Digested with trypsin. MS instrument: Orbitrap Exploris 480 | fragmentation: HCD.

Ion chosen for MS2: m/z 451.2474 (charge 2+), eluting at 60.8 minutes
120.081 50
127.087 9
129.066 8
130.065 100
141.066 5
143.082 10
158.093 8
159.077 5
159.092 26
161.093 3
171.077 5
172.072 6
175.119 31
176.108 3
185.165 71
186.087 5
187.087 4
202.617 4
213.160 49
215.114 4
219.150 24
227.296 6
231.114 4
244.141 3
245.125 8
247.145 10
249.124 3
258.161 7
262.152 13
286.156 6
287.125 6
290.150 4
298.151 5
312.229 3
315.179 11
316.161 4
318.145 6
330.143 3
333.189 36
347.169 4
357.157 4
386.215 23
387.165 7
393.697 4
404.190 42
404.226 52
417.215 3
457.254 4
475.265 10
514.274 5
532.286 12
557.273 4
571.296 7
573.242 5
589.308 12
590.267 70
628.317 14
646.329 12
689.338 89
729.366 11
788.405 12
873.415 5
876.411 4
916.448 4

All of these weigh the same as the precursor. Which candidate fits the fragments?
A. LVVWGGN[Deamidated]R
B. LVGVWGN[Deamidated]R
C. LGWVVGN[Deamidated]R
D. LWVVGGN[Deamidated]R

A
Match counts for b and y ions: 9 for A, 6 for B, 4 for C and 5 for D.

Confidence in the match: near certain, 98%
Peak annotations: y6 = 689.34 | a2 = 185.17 | y5 = 590.27 | b2 = 213.16 | y4 = 404.19 | y1 = 175.12 | immonium W = 159.09 | y7 = 788.41 | y1-NH3 = 158.09 | int VW-CO = 258.16 | y4-NH3 = 387.17 | int VW = 286.16 | y5-NH3^2 = 287.13 | y5-NH3 = 573.24 | y3 = 347.17 | y2 = 290.15 | b3 = 312.23 | y3-NH3 = 330.14